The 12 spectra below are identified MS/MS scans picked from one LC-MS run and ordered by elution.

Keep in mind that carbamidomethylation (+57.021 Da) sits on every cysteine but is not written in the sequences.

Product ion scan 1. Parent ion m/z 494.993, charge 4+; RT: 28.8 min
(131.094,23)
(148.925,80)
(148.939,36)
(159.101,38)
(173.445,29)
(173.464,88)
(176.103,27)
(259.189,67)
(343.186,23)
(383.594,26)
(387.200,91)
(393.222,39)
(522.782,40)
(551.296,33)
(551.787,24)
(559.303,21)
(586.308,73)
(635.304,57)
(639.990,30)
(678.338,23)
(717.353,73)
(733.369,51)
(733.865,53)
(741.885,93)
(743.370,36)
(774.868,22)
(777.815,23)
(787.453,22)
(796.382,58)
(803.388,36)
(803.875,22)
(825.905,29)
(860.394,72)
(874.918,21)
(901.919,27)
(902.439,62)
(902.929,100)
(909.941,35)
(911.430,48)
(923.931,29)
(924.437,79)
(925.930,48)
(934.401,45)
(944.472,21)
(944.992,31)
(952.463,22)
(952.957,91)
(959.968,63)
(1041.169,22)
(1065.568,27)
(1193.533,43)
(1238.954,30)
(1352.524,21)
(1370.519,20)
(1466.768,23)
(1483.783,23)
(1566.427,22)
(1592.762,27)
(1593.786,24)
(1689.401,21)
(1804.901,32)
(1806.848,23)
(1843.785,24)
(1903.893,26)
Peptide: GTGPGSATACGTASSARPDKK, probability 0.90
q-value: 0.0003
Peak annotations:
  131.094 z1
  176.103 c2
  259.189 z2
  387.200 c5
  393.222 z7++
  522.782 z10++
  551.296 z11++
  635.304 z20+++
  717.353 c9
  796.382 z16++
  860.394 c19++
  901.919 z19++
  924.437 c20++
  934.401 c11
  952.463 z20++
  1193.533 c14
  1592.762 z16+H
  1903.893 z20

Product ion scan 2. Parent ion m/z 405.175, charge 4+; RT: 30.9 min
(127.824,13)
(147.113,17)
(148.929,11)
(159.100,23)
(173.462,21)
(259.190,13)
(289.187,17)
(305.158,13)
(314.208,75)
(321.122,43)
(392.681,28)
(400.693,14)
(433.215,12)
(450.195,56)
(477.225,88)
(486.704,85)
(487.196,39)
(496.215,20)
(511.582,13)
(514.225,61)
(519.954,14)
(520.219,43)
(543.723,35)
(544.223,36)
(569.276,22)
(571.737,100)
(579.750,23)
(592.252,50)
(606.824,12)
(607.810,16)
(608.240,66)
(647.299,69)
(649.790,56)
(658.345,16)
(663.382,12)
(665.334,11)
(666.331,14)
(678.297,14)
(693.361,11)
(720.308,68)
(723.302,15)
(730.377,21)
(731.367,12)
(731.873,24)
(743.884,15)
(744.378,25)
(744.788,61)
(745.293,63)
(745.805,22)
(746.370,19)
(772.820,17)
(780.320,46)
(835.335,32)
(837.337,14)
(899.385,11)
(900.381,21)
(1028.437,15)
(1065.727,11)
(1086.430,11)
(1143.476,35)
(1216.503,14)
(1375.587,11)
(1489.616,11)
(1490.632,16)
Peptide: DMGRDQDHNECIK, probability 0.99
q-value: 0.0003
Peak annotations:
  147.113 y1
  321.122 c3
  392.681 z6++
  450.195 z7++
  477.225 c4
  486.704 c8++
  496.215 z12+++
  514.225 z8++
  543.723 c9++
  544.223 c9++ iso1
  571.737 z9++
  592.252 c5
  608.240 c10++
  647.299 z5
  649.790 z10++
  678.297 z11++
  720.308 c6
  744.788 c12++
  745.293 c12++ iso1
  835.335 c7
  899.385 z7
  1086.430 c9
  1143.476 z9+H

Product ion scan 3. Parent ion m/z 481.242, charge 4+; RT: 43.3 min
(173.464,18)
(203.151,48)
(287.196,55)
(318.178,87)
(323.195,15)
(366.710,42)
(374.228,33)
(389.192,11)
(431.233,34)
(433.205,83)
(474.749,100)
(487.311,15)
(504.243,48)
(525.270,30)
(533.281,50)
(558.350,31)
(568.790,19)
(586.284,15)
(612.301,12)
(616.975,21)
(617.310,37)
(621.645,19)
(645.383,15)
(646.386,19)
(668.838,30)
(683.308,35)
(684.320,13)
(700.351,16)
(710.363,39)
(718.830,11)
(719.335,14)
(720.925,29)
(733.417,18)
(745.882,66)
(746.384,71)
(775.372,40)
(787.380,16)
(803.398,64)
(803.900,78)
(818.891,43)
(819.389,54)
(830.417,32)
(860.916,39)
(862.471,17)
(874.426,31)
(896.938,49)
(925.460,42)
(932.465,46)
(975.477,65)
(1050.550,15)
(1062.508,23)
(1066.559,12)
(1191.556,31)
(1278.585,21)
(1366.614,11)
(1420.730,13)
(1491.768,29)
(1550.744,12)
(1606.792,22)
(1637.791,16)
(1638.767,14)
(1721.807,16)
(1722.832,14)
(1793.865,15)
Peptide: GKDDAVPSSTSESSALSRK, probability 0.99
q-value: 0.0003
Peak annotations:
  203.151 c2
  287.196 z2
  318.178 c3
  323.195 z6++
  366.710 z7++
  374.228 z3
  431.233 z8++
  433.205 c4
  474.749 z9++
  487.311 z4
  504.243 c5
  525.270 z10++
  558.350 z5
  568.790 z11++
  612.301 z12++
  616.975 z18+++
  617.310 z18+++ iso1
  645.383 z6
  646.386 z6+H
  683.308 c14++
  710.363 z14++
  718.830 c15++
  719.335 c15++ iso1
  745.882 z15++
  746.384 z15++ iso1
  775.372 c16++
  803.398 z16++
  803.900 z16++ iso1
  818.891 c17++
  819.389 c17++ iso1
  860.916 z17++
  862.471 z8+H
  874.426 c9
  896.938 c18++
  975.477 c10
  1050.550 z10+H
  1062.508 c11
  1191.556 c12
  1278.585 c13
  1420.730 z14+H
  1491.768 z15+H
  1606.792 z16+H

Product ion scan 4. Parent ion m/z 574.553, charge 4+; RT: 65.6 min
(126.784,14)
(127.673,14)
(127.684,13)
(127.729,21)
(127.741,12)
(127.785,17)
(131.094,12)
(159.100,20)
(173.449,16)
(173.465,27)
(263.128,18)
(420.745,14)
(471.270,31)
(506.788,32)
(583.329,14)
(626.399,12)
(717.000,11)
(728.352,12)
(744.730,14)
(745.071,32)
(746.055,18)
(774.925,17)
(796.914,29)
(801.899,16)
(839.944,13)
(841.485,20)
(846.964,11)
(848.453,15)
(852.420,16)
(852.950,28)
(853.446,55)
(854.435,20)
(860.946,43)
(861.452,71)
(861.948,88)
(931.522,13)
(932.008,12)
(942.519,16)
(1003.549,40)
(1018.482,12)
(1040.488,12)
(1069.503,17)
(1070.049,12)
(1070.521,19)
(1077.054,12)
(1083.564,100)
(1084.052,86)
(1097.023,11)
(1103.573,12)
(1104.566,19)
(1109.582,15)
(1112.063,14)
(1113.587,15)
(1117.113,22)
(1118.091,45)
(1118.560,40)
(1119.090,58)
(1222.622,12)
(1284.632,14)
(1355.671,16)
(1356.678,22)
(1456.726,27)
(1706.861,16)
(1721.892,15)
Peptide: AAM(ox)EALQSQALHATSQQPLRK, probability 0.90
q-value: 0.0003
Peak annotations:
  131.094 z1
  159.100 c2-H
  420.745 z7++
  471.270 z8++
  506.788 z9++
  626.399 z5+H
  774.925 z14++
  841.485 z7+H
  1083.564 c20++
  1104.566 z20++
  1284.632 c12
  1355.671 c13
  1356.678 c13 iso1
  1456.726 c14

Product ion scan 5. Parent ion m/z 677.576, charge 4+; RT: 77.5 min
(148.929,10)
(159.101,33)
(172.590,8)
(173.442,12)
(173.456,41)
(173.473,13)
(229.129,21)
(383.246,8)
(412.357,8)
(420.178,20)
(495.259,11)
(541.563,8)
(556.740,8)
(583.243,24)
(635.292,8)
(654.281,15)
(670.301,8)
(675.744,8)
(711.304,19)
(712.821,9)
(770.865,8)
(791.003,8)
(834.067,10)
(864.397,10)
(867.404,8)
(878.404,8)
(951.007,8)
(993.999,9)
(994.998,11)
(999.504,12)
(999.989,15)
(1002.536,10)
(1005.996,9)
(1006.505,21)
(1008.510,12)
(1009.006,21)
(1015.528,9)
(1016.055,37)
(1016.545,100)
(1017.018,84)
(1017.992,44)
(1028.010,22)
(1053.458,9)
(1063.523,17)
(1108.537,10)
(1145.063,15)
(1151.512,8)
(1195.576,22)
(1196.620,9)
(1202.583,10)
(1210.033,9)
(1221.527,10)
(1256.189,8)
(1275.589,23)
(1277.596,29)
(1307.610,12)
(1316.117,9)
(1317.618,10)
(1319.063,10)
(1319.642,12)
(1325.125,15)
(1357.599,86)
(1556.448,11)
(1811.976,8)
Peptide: YQVSDGSLTVTSVSREDRGAYTCR, probability 0.90
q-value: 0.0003
Peak annotations:
  159.101 z1
  420.178 z3
  495.259 c4
  583.243 z4
  654.281 z5
  670.301 y5
  711.304 z6
  770.865 z13++
  999.504 c18++
  1028.010 c19++
  1063.523 c20++
  1145.063 c21++
  1195.576 c22++
  1275.589 c23++

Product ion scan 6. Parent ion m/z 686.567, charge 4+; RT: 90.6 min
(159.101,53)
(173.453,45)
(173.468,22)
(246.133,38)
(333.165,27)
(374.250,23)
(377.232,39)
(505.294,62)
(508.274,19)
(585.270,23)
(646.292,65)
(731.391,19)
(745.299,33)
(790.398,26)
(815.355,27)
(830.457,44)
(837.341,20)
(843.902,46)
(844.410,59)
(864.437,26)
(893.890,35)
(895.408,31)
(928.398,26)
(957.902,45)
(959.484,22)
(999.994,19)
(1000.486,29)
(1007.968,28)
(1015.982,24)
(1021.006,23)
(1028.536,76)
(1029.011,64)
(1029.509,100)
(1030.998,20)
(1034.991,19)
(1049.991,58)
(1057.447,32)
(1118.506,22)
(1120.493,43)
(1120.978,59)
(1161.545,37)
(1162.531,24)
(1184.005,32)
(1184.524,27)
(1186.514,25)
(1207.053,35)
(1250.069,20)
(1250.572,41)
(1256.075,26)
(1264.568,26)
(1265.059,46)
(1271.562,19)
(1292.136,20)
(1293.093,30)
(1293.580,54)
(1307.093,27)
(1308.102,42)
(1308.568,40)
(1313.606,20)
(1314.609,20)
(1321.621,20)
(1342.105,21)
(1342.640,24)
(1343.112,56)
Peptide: LSRMEPVELDTPGHFCPDSPESSR, probability 0.90
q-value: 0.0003
Peak annotations:
  159.101 z1
  246.133 z2
  333.165 z3
  374.250 c3
  505.294 c4
  646.292 z6
  731.391 c6
  790.398 c14++
  830.457 c7
  957.902 z17++
  1049.991 c18++
  1120.493 z20++
  1250.069 c22++
  1250.572 c22++ iso1
  1293.580 c23++

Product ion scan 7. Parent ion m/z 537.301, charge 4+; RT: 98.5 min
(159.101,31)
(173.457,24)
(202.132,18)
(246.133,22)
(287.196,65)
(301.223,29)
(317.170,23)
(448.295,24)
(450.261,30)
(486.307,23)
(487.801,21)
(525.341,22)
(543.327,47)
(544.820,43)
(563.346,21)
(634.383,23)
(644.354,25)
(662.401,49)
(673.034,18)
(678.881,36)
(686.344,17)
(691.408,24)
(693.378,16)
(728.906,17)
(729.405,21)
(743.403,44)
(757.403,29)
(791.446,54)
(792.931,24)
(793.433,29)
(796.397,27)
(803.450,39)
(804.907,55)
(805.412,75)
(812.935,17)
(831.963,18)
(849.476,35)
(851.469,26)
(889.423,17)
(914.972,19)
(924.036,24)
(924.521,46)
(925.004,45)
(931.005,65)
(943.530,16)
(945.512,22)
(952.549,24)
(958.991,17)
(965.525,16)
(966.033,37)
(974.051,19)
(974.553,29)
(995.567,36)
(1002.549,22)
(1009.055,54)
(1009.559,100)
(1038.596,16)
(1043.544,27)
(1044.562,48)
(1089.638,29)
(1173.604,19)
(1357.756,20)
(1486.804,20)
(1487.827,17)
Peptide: LSLPPHEGPGGNLVAGALYRK, probability 0.99
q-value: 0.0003
Peak annotations:
  287.196 z2
  450.261 z3
  487.801 z9++
  525.341 c5
  544.820 z10++
  563.346 z4
  634.383 z5
  662.401 c6
  673.034 c20+++
  678.881 z14++
  691.408 z6
  693.378 c14++
  728.906 c15++
  729.405 c15++ iso1
  743.403 z15++
  757.403 c16++
  791.446 c7
  792.931 c17++
  793.433 c17++ iso1
  849.476 c18++
  931.005 c19++
  945.512 c9
  965.525 z19++
  1002.549 c10
  1009.055 c20++
  1009.559 c20++ iso1
  1089.638 z10+H
  1173.604 c12
  1357.756 z14+H
  1486.804 z15+H

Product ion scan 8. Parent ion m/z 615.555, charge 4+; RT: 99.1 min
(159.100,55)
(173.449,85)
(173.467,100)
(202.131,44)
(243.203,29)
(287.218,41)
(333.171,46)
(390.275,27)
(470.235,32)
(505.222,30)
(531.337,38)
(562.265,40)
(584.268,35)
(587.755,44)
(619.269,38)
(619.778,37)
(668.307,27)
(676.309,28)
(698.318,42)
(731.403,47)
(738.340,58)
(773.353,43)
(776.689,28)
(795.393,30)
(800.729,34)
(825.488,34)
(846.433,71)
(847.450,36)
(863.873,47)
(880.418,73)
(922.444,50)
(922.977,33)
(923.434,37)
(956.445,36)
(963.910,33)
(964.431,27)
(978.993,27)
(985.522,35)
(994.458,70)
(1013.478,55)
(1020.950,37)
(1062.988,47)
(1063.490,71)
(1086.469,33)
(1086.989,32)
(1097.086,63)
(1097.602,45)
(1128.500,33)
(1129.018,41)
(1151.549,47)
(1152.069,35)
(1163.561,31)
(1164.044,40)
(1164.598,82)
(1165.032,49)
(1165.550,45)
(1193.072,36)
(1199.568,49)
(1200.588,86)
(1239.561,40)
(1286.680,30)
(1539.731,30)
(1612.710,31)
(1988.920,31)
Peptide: IAPHIIYCSITGYGQTGPMSHR, probability 0.90
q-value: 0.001
Peak annotations:
  159.100 z1
  587.755 z11++
  668.307 z6
  738.340 z14++
  825.488 c7
  846.433 c15++
  956.445 z17++
  985.522 c8
  1151.549 c21++
  1165.550 z21++
  1286.680 c11

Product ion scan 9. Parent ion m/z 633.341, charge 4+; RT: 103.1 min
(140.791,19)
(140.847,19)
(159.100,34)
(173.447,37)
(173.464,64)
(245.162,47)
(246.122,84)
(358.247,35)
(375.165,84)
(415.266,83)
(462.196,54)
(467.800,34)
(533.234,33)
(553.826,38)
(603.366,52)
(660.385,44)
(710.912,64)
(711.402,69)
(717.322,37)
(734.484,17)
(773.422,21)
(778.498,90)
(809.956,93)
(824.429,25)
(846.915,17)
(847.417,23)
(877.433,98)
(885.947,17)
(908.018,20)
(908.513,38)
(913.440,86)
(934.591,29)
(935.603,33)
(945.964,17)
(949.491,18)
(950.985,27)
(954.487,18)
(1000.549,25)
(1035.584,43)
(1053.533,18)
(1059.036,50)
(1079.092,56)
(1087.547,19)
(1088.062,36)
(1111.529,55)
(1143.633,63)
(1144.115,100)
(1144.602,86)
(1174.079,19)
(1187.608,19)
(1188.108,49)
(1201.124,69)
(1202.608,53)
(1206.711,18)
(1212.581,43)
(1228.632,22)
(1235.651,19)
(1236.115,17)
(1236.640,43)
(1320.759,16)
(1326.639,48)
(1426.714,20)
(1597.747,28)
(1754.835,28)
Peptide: NLLGLIHRDGVNTTPVPSPASEDK, probability 0.99
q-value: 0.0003
Peak annotations:
  245.162 c2
  246.122 z2
  358.247 c3
  375.165 z3
  415.266 c4
  462.196 z4
  467.800 c8++
  533.234 z5
  553.826 c10++
  603.366 c11++
  660.385 c12++
  710.912 c13++
  717.322 z7
  778.498 c7
  809.956 c15++
  877.433 z17++
  908.018 c17++
  908.513 c17++ iso1
  913.440 z9
  934.591 c8
  945.964 z18++
  1035.584 c20++
  1059.036 z20++
  1079.092 c21++
  1087.547 z21++
  1111.529 z11
  1143.633 c22++
  1144.115 z22++
  1201.124 c23++
  1212.581 z12
  1326.639 z13
  1426.714 z14+H
  1597.747 z16

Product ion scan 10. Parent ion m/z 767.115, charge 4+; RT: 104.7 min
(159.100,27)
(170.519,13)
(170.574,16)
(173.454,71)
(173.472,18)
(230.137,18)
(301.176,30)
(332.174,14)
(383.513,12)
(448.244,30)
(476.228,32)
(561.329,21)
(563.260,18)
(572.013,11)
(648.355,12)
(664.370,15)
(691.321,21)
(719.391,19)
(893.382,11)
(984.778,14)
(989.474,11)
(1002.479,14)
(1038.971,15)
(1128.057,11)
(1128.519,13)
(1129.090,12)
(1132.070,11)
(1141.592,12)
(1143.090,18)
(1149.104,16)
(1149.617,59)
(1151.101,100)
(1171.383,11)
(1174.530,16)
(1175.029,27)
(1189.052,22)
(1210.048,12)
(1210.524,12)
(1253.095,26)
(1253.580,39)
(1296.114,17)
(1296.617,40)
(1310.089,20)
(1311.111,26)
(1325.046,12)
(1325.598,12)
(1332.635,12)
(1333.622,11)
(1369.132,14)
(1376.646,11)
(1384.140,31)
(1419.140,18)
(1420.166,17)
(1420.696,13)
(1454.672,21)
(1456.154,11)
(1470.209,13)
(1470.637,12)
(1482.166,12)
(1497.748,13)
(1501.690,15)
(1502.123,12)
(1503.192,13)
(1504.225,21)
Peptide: QWSGSQDSQMGFPRPDPASDRASLFAAR, probability 0.90
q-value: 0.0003
Peak annotations:
  159.100 z1
  230.137 z2
  301.176 z3
  332.174 c2
  448.244 z4
  476.228 c4
  561.329 z5
  563.260 c5
  648.355 z6
  691.321 c6
  719.391 z7
  893.382 c8
  1038.971 c19++
  1174.530 c21++
  1175.029 c21++ iso1
  1210.048 c22++
  1253.580 c23++
  1296.114 z24++
  1296.617 z24++ iso1
  1310.089 c24++
  1419.140 c26++
  1454.672 c27++

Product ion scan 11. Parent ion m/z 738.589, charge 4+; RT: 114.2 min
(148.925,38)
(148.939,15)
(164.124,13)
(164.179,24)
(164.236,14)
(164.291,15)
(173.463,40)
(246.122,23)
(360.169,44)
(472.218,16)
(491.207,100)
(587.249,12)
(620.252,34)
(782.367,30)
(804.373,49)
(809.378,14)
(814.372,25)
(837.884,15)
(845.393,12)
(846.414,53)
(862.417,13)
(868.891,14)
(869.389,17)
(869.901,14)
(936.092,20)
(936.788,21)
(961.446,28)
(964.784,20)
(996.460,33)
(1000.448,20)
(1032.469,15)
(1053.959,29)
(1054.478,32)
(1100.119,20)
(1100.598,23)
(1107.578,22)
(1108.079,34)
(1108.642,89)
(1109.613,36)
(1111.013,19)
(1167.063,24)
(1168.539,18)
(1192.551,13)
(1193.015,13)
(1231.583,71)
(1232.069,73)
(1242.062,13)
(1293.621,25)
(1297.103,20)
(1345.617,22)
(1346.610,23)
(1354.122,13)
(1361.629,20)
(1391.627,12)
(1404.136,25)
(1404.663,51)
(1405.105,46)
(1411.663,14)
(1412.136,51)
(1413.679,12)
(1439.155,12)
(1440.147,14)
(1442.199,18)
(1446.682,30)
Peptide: ENPNDLGGWAAHGDRESPADLLEMNDK, probability 0.99
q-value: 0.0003
Peak annotations:
  246.122 z2
  360.169 z3
  472.218 c4
  491.207 z4
  587.249 c5
  620.252 z5
  804.373 c15++
  814.372 c8
  846.414 z7
  868.891 c16++
  869.389 c16++ iso1
  936.092 z26+++
  961.446 z8
  996.460 c19++
  1000.448 c9
  1032.469 z9
  1053.959 c20++
  1167.063 c22++
  1231.583 c23++
  1297.103 c24++
  1345.617 z12
  1346.610 z25++
  1354.122 c25++
  1361.629 y12

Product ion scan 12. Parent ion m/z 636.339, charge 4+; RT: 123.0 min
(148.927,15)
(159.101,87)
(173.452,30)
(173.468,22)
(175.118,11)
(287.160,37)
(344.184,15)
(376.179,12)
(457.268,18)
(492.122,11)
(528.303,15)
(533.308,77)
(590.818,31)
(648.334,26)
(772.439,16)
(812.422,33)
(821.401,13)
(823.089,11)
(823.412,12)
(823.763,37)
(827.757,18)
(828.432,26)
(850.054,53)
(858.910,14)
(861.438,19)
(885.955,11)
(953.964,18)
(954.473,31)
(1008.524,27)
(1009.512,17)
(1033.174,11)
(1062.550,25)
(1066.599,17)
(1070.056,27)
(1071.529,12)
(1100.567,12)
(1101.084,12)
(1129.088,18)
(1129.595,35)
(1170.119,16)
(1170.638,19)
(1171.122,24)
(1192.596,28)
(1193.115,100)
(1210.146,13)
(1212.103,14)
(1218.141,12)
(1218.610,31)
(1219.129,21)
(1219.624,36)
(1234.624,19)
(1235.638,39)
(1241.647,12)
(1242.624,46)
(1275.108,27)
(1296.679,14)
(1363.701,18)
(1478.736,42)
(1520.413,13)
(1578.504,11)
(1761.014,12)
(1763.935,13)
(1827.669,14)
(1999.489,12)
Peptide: GMFLDTILPSRDDNGIRPAIGQR, probability 0.90
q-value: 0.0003
Peak annotations:
  159.101 z1
  175.118 y1
  287.160 z2
  344.184 z3
  457.268 z4
  528.303 z5
  533.308 z10++
  590.818 z11++
  648.334 z12++
  823.763 z22+++
  1008.524 c18++
  1100.567 c20++
  1129.088 c21++
  1129.595 c21++ iso1
  1193.115 c22++
  1363.701 c12
  1478.736 c13

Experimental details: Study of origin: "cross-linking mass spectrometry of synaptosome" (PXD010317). The sample is from Mus musculus. The sample: run type: fraction series; strain: C57BL/6; material: cerebellum; extract: synaptosome fraction; treatment: DSSO cross-linking; fraction: SCX fraction 18. The sample was digested using trypsin. These are ETD spectra acquired on LTQ Orbitrap Elite.